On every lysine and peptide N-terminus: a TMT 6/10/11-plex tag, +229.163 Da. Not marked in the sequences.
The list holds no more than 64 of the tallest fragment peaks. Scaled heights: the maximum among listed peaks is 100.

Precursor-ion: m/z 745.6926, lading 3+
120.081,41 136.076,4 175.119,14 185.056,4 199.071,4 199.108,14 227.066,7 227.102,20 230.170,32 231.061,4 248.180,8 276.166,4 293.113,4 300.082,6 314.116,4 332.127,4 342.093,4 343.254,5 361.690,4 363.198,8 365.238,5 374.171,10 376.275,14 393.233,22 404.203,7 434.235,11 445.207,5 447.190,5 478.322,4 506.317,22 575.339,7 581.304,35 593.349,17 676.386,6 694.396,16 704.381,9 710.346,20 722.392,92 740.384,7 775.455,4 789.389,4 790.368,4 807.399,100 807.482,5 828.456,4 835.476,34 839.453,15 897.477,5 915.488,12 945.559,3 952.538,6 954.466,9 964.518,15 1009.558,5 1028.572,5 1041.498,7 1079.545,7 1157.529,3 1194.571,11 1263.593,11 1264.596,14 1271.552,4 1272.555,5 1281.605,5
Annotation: 120.08 -> F immonium | 136.08 -> Y immonium | 175.12 -> y1 | 199.11 -> int(PE-CO) | 227.10 -> int(PE) | 230.17 -> tag ion | 231.06 -> int(DD) | 276.17 -> y2 | 363.20 -> y3 | 365.24 -> a1 | 374.17 -> int(FPE) | 393.23 -> b1 | 404.20 -> y7++ | 434.24 -> y4 | 445.21 -> int(PEFA) | 447.19 -> int(DSFP) | 478.32 -> a2 | 506.32 -> b2 | 575.34 -> b3-H2O | 581.30 -> y5 | 593.35 -> b3 | 694.40 -> a4 | 704.38 -> b4-H2O | 710.35 -> y6 | 722.39 -> b4 | 789.39 -> y7-H2O | 790.37 -> y7-NH3 | 807.40 -> y7 | 807.48 -> a5 | 835.48 -> b5 | 954.47 -> y8 | 964.52 -> b6 | 1041.50 -> y9 | 1079.55 -> b7 | 1194.57 -> b8 | 1263.59 -> b9-H2O | 1264.60 -> b9-H2O isotope | 1271.55 -> y11 | 1272.56 -> y11 isotope | 1281.61 -> b9
Potential peptides:
1) YISEIEDDSFPEFASTR (99%)
PTMs: only the fixed ones; Mass error: -1.0 ppm; Bonds covered: 16 of 16; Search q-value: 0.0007; Protein match: Phosphotransferase (Hex-C, Q9GTU5); Location: 330-346; Species: Drosophila melanogaster; Precursor neutral mass: 2234.056 Da; Order taken from the database: none

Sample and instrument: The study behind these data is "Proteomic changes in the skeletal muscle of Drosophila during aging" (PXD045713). Sampled organism(s): Drosophila melanogaster. Conditions of this sample: run type: fraction series; strain: w1118; material: thorax (skeletal muscle), male; mixed conditions: age 1 week and 8 weeks; fraction: 7. Proteins were digested with trypsin. Which instrument and fragmentation? Orbitrap Fusion and HCD.